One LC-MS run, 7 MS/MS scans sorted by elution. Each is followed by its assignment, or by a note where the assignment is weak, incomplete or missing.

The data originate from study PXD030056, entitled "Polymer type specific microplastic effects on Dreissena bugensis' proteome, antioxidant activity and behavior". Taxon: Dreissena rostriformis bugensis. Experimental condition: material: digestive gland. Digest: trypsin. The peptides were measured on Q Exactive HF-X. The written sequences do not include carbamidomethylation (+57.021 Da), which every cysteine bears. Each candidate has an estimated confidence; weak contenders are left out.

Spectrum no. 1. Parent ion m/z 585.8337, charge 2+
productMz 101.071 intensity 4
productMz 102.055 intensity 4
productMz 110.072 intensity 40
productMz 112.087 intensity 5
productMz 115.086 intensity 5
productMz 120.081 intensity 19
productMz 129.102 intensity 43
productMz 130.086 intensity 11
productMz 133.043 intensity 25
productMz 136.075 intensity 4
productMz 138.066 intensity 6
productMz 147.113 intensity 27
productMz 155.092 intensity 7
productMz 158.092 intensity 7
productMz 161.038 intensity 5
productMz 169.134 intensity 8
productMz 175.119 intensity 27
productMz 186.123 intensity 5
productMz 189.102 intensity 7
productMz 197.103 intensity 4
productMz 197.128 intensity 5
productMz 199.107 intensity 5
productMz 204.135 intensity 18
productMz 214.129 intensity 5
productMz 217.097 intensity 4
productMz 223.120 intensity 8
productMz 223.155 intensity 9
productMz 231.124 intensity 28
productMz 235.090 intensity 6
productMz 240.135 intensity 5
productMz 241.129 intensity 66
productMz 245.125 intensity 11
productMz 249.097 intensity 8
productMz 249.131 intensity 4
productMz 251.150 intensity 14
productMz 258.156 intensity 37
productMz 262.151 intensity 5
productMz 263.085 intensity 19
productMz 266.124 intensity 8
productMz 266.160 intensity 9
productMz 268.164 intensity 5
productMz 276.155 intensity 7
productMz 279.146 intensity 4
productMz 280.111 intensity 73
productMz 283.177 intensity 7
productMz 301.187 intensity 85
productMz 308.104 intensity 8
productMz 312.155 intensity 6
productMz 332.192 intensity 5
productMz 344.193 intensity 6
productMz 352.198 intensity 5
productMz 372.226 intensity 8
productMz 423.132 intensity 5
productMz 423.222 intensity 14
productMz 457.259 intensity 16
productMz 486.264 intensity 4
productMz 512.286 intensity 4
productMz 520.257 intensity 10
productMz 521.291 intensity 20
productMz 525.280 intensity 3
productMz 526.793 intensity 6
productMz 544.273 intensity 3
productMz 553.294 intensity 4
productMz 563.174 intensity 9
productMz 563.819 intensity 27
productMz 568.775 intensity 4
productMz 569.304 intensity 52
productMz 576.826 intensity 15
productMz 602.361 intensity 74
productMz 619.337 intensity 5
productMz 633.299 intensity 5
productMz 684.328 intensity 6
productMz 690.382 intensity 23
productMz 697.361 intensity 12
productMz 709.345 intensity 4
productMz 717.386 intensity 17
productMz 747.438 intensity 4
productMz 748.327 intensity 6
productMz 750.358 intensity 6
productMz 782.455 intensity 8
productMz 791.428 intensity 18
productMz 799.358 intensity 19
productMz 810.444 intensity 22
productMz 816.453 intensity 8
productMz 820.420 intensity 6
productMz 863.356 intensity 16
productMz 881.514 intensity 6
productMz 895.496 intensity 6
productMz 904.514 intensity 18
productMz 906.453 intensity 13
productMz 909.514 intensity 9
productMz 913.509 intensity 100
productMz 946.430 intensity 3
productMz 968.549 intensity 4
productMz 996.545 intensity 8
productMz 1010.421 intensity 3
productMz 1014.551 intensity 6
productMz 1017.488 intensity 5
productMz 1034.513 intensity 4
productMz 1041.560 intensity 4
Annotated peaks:
imm E	102.06
imm H	110.07
imm F	120.08
y1-H2O	129.10
y1-NH3	130.09
y1	147.11
b2-NH3	249.13
b2	266.16
y2	276.16
y3	423.22
b9(2+)	512.29
y9(2+)	521.29
parent-NH3(2+)	576.83
y6	690.38
y7	791.43
y8	904.51
Candidate: KHLTPAVFEK as its M+1 isotope
Estimated confidence: 85%
Other possibilities: anything else [15%]
PTMs: none
Source protein: Arginine kinase (DPMN_052597, A0A9D4CLS7)

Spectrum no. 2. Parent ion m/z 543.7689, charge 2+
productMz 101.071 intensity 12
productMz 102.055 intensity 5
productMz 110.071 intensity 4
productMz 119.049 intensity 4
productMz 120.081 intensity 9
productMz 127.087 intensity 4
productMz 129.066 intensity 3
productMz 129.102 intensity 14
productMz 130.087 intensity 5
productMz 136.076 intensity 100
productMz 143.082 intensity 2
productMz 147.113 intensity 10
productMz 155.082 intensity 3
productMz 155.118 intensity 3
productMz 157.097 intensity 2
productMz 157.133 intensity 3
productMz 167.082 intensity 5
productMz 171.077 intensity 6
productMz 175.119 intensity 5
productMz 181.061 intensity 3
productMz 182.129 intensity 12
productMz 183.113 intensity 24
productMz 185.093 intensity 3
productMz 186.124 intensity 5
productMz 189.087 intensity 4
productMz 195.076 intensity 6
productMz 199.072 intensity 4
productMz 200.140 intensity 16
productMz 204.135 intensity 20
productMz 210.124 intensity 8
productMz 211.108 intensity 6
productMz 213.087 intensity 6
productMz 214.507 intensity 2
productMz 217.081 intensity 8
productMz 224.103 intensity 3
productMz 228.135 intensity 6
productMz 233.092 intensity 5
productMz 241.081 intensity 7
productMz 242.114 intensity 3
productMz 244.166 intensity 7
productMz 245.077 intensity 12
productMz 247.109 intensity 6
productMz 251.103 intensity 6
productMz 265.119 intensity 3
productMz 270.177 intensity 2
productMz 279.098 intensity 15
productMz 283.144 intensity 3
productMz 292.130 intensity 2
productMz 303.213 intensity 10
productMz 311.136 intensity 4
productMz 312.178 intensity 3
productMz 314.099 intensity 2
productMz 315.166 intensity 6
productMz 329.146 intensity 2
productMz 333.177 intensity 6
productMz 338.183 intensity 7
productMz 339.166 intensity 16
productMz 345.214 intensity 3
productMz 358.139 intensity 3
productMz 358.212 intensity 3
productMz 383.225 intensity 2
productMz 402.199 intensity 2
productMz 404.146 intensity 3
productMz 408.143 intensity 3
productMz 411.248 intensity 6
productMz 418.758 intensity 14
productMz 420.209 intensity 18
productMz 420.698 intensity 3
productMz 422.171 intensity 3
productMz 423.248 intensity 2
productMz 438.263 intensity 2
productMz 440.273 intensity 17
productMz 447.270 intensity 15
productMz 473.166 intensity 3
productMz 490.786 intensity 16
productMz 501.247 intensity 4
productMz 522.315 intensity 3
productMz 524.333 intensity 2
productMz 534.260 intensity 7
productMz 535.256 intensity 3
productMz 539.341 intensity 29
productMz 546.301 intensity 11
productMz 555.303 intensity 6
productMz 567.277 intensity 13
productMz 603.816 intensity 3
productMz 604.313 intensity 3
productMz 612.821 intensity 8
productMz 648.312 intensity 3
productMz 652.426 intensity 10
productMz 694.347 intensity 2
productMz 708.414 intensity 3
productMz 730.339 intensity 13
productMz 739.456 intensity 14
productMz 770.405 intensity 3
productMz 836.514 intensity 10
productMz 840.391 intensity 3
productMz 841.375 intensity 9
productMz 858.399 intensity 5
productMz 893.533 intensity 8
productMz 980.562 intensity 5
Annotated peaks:
a1	101.07
imm E	102.06
imm F	120.08
y1-H2O	129.10
y1-NH3	130.09
imm Y	136.08
y1	147.11
y2-H2O	186.12
int. SE-CO	189.09
int. SE-H2O	199.07
a2	200.14
y2	204.14
b2-H2O	210.12
b2-NH3	211.11
int. SE	217.08
b2	228.14
int. YF-CO	283.14
int. QY	292.13
int. YF	311.14
y3-H2O	315.17
y3	333.18
b3-H2O	338.18
b3-NH3	339.17
y4-H2O	402.20
y4	420.21
y7-H2O(2+)	420.70
b4-H2O	501.25
parent-H2O(2+)	534.26
y5	567.28
b5-H2O	648.31
y6	730.34
y7-H2O	840.39
y7-NH3	841.38
y7	858.40
Candidate: QVQYFSEGK as its M+1 isotope
Estimated confidence: 99%
PTMs: none
Source protein: 15-oxoprostaglandin 13-reductase (DPMN_053665, A0A9D4HP17)

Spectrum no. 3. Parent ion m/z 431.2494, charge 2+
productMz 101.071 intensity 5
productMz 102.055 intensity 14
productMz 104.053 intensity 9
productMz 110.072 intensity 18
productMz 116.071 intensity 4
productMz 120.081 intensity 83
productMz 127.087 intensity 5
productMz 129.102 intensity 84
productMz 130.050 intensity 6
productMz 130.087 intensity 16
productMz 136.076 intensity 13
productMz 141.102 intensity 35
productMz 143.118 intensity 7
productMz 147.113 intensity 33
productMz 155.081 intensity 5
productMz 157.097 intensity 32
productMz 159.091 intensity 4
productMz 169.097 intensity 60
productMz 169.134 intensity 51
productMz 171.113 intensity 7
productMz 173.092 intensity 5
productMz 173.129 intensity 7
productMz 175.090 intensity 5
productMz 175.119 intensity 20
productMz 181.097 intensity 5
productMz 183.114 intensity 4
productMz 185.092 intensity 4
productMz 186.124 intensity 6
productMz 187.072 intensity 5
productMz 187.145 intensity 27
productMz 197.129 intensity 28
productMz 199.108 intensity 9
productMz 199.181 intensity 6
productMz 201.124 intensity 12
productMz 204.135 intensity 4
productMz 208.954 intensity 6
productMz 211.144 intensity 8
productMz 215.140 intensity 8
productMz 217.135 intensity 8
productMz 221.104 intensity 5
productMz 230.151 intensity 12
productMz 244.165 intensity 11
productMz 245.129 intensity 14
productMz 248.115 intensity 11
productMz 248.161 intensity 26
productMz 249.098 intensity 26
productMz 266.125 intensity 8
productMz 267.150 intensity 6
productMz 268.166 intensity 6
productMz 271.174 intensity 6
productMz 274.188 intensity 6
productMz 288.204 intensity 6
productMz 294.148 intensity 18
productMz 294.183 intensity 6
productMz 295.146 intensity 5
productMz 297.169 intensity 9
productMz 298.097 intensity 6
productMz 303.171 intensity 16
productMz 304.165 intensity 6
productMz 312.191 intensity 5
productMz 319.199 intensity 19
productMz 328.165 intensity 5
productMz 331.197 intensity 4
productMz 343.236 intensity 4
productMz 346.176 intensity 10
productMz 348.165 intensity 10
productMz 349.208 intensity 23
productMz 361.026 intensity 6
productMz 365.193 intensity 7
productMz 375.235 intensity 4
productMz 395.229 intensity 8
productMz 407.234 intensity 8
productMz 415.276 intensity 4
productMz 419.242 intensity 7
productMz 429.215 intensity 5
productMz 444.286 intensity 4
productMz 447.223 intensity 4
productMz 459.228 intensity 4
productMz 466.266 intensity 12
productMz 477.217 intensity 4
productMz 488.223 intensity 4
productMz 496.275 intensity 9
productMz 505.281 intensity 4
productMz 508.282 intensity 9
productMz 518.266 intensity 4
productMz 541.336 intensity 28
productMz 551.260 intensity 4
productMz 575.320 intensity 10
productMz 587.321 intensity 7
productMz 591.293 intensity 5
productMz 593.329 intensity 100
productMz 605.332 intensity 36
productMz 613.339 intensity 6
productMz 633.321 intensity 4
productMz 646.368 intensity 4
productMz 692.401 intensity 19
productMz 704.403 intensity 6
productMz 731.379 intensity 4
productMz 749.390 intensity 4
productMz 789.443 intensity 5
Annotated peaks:
imm F	120.08
y1-H2O	129.10
y1-NH3	130.09
a2	141.10
y1	147.11
b2	169.10
y2-H2O	230.15
y2	248.16
b3	268.17
int. PVP	294.18
y5(2+)	297.17
int. PFT-H2O	328.17
y3-H2O	331.20
int. PFT	346.18
y3	349.21
y7(2+)	395.23
int. PFTT	447.22
y4	496.28
y5-H2O	575.32
y5	593.33
b6	613.34
y6	692.40
Candidate: APVPFTTK as its M+1 isotope
Estimated confidence: 99%
PTMs: none
Source protein: Uncharacterized protein (DPMN_171461, A0A9D4IFL1)

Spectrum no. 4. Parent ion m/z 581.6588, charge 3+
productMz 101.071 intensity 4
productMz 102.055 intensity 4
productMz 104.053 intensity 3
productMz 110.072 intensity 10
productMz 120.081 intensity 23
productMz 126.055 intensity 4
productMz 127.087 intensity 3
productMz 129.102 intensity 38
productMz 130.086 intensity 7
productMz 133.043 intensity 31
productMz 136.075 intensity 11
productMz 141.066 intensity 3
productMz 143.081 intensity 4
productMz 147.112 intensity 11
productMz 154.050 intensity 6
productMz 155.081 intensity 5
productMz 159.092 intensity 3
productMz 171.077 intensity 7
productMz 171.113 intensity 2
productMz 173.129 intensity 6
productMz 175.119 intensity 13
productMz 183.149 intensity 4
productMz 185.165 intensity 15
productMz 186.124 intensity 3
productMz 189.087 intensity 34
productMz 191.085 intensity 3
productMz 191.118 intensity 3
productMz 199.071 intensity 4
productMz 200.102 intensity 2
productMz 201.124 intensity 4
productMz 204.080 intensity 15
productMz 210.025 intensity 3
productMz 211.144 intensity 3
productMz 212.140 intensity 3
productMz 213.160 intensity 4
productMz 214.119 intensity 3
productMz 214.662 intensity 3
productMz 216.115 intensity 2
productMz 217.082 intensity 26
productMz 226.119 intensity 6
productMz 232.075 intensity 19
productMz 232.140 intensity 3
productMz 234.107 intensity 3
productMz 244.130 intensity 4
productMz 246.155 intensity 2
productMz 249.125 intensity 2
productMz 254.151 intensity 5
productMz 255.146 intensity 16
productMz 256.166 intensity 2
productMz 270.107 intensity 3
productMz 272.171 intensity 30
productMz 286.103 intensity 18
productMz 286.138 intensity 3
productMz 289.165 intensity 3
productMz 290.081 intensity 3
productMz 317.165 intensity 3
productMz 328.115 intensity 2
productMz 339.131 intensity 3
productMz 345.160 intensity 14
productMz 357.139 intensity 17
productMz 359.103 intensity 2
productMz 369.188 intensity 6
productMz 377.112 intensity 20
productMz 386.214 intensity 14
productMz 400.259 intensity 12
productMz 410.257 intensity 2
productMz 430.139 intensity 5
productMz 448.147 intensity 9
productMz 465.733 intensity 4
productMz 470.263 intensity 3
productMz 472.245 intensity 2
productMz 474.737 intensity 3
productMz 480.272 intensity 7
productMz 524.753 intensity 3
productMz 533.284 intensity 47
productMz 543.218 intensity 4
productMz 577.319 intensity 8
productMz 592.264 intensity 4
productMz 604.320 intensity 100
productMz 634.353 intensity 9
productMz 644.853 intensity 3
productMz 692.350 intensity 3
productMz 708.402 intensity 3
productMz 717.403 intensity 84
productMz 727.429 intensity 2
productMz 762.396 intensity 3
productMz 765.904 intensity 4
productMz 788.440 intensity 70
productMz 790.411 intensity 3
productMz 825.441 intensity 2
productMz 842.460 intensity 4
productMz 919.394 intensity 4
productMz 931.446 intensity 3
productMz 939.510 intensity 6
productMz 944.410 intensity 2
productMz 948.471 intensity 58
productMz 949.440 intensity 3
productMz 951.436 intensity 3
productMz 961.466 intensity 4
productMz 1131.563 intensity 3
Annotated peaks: none made
Candidate: unassigned

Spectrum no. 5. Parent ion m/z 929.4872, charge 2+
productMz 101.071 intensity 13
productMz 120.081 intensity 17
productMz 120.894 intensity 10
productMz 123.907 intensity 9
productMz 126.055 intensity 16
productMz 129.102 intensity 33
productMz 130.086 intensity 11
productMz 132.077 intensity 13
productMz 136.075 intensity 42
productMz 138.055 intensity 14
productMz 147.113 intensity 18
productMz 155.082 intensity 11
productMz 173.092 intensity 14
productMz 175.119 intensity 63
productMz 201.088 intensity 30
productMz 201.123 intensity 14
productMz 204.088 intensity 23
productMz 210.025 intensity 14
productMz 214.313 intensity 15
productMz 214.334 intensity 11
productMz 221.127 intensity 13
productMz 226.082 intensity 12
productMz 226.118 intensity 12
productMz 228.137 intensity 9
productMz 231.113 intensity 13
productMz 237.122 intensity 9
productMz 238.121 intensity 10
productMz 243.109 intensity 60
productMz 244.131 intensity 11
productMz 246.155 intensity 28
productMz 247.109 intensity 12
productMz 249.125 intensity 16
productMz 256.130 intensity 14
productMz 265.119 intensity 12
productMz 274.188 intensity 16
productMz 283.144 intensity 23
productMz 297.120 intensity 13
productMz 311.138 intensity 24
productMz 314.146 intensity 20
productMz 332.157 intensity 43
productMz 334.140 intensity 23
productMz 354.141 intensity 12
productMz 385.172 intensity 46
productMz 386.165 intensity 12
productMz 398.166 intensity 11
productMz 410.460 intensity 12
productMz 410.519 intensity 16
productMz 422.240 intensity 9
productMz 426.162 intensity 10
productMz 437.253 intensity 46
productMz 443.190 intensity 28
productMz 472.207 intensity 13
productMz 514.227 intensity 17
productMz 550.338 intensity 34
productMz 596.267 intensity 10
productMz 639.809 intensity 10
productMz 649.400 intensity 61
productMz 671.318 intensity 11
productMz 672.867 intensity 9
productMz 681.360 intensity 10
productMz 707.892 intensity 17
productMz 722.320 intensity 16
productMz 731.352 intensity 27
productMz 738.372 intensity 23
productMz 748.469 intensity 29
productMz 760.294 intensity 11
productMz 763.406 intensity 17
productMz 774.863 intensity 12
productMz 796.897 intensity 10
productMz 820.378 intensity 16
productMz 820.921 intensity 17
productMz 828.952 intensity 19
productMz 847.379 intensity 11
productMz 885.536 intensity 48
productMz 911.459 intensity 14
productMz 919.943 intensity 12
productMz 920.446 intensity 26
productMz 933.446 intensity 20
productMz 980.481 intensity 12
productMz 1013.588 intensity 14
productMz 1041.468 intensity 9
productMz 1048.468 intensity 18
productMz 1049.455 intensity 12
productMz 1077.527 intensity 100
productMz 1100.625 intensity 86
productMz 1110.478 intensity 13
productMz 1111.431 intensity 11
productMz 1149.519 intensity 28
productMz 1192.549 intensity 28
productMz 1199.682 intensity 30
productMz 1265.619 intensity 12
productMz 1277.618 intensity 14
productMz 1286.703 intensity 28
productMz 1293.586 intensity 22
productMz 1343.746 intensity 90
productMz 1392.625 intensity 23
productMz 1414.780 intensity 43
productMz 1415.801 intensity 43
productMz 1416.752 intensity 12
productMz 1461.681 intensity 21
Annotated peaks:
imm Q	101.07
imm Y	136.08
a2	173.09
y1	175.12
b2	201.09
int. GSV-H2O	226.12
int. GSV	244.13
y2	274.19
b3-H2O	297.12
int. NQA	314.15
b4-NH3	426.16
y3	437.25
b4	443.19
b5	514.23
y4	550.34
b12-NH3(2+)	596.27
y5	649.40
y13(2+)	707.89
y6	748.47
y14-NH3(2+)	763.41
y15(2+)	828.95
y7	885.54
y8	1013.59
y9	1100.63
y10	1199.68
y11	1286.70
y12	1343.75
y13	1414.78
Candidate: AENQAGSVSQHVVLYVR as its M+1 isotope
Estimated confidence: 99%
PTMs: none
Source protein: Basement membrane-specific heparan sulfate proteoglycan core protein (DPMN_129146, A0A9D4H579)

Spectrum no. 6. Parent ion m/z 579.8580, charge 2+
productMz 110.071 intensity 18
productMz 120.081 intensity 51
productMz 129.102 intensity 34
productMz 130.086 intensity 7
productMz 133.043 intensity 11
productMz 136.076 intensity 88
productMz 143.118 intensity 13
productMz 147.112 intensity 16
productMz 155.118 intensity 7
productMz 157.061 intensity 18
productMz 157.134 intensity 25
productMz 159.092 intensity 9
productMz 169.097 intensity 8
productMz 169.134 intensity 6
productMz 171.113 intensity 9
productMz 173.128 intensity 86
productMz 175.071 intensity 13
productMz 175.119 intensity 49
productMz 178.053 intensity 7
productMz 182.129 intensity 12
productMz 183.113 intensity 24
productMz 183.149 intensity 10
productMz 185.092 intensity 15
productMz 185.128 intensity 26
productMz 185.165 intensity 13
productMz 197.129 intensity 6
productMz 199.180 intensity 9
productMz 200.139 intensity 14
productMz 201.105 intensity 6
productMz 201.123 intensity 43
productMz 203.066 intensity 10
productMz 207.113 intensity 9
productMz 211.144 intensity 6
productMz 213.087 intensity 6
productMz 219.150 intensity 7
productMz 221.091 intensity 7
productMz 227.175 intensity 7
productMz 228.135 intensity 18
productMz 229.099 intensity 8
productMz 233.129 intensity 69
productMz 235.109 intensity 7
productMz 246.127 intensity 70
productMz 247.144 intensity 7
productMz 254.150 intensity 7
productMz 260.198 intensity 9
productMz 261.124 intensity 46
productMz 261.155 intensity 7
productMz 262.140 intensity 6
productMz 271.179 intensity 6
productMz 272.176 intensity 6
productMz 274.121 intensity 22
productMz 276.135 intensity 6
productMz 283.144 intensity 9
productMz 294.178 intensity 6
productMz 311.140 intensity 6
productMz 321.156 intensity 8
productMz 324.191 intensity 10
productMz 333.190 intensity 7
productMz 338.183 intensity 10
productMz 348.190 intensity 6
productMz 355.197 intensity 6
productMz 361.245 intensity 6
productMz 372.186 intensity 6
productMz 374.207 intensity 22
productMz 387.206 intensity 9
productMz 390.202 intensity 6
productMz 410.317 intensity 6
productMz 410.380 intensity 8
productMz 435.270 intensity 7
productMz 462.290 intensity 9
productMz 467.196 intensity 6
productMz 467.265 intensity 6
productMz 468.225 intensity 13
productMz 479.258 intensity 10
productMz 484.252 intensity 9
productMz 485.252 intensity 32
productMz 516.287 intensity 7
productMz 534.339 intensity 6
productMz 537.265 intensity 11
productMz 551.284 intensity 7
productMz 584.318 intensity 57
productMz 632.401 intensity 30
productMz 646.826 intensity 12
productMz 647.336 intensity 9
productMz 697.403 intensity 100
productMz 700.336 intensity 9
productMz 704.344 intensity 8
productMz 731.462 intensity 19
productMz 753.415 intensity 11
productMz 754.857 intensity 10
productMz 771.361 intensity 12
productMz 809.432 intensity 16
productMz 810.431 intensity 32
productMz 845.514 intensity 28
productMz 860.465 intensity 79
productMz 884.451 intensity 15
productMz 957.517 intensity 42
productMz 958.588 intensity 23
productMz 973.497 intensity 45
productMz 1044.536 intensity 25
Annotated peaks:
y1-H2O	129.10
y1-NH3	130.09
y1	147.11
a2	173.13
b2-H2O	183.11
b2	201.12
y2	260.20
y3	361.25
y4	462.29
y6	632.40
y7	731.46
y8	845.51
y9	958.59
Candidate: SIINVGLTTLK
Estimated confidence: 98%
PTMs: none
Mass error: -0.5 ppm
Termini: one end was not made by the enzyme

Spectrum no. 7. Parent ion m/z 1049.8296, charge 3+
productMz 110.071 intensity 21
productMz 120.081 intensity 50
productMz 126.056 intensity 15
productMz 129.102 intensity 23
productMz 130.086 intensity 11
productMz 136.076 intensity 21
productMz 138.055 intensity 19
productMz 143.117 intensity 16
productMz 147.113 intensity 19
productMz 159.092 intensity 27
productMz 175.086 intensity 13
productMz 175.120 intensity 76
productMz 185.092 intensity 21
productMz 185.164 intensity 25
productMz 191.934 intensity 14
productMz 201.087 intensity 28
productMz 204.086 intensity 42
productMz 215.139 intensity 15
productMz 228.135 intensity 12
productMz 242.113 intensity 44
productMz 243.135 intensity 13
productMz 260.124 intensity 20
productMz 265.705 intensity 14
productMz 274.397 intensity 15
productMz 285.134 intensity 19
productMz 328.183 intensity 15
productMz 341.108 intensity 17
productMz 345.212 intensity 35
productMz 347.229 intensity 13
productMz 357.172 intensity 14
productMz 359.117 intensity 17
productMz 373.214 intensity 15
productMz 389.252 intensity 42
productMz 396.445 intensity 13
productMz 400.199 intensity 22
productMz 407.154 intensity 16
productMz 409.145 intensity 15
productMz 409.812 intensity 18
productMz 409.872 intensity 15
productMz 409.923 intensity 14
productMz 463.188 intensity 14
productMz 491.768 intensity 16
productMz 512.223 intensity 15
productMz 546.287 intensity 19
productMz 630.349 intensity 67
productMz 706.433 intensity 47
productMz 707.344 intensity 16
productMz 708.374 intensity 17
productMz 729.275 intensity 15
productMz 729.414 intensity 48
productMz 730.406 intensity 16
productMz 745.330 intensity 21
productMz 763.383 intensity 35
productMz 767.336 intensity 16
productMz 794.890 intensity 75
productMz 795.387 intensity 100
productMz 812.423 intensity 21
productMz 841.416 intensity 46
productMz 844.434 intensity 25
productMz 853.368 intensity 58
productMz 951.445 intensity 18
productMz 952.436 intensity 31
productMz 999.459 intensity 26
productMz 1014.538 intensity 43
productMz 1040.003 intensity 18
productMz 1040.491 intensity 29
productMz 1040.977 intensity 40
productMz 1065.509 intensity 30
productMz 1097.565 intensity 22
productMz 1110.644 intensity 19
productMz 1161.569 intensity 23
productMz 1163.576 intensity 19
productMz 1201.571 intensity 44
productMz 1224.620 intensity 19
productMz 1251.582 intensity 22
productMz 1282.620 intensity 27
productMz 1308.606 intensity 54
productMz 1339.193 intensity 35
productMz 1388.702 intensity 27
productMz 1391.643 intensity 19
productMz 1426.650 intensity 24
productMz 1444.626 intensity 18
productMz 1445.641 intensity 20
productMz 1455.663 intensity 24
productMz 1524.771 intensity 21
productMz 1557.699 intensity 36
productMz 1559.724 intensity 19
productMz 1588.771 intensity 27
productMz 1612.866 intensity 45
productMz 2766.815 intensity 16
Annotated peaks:
imm H	110.07
imm F	120.08
y1-H2O	129.10
y1-NH3	130.09
y1	147.11
imm W	159.09
int. PSG	242.11
y3	347.23
b4	463.19
y6	630.35
y7	729.41
y15(2+)	794.89
y15(2+) iso1	795.39
y8	844.43
b10	999.46
y10	1014.54
y21-NH3(2+)	1065.51
y11	1161.57
b15-H2O	1426.65
b15	1444.63
b15 iso1	1445.64
y29-NH3(2+)	1455.66
y15-CH4SO	1524.77
b16	1557.70
y15	1588.77
Candidate: FAEDATVGHADVSSGIPSGWM[Oxidation]GLDVGPESIK as its M+2 isotope
Estimated confidence: 80%
Other possibilities: FAEDATVGHADVSSGIP[Oxidation]SGWMGLDVGPESIK as its M+2 isotope [5%]
Source protein: Phosphoglycerate kinase (DPMN_103136, A0A9D4H9A4)